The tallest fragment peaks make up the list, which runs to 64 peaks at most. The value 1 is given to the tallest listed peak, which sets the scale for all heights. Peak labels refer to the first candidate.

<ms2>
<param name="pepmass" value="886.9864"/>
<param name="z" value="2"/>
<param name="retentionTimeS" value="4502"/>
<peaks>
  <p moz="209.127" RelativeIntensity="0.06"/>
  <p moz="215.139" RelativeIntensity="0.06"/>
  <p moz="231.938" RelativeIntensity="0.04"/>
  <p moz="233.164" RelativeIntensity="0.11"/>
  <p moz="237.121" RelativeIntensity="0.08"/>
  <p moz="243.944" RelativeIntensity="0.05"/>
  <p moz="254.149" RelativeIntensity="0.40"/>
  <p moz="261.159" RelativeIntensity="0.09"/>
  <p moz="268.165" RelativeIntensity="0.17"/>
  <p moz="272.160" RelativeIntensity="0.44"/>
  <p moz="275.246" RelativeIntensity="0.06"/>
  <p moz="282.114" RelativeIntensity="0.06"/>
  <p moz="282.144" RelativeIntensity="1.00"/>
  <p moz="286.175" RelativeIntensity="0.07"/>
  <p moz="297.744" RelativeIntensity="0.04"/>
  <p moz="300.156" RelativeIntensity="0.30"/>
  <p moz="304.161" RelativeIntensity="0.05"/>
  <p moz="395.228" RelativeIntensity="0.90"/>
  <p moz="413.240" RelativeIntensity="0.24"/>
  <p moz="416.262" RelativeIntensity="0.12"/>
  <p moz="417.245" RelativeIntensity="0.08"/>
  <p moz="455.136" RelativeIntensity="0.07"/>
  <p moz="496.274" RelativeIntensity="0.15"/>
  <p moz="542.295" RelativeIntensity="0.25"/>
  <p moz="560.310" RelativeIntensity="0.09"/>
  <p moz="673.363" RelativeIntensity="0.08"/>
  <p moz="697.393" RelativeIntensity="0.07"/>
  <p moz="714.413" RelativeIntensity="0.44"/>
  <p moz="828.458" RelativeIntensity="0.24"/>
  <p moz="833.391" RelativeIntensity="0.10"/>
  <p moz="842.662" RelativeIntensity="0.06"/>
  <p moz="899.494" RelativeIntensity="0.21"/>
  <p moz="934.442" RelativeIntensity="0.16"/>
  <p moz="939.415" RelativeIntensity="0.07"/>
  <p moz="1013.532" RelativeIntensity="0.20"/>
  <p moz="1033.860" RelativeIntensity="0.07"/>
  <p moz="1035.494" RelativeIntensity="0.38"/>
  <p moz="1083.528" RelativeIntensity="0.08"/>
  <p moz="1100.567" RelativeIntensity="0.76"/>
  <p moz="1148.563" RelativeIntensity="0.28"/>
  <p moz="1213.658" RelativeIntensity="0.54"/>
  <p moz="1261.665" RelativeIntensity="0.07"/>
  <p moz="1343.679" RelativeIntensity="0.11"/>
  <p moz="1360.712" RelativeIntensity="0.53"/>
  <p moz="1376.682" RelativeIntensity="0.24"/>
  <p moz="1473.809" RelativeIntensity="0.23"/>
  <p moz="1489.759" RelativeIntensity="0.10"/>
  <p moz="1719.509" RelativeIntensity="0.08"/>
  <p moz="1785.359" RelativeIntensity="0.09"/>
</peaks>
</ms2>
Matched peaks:
ion	m/z
internal-LF-CO	233.164
internal-LF	261.159
a2	272.160
b2-H2O	282.144
b2	300.156
y2	304.161
b3-H2O	395.228
b3	413.240
y3	417.245
b4-H2O	542.295
b4	560.310
y6-NH3	697.393
y6	714.413
y7	828.458
y8	899.494
y9	1013.532
y10	1100.567
y11	1213.658
y12-NH3	1343.679
y12	1360.712
y13	1473.809
Possible peptides:
#1 E(cam)LLFLSNANPSLLER (prob. 55%)
#2 (cam)-ELLFLSNANPSLLER (prob. 5%)
Neutral mass: 1771.958 Da

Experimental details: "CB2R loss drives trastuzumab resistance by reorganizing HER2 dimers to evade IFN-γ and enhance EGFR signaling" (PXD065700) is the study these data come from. Species sampled: Homo sapiens. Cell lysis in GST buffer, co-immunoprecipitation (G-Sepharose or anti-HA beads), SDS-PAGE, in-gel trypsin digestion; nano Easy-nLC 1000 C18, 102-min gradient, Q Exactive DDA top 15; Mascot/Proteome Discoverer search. Sample details: strain: HEK293T; material: cells; genotype: wild type. Cleavage enzyme: trypsin. Data were collected with HCD fragmentation on Q Exactive.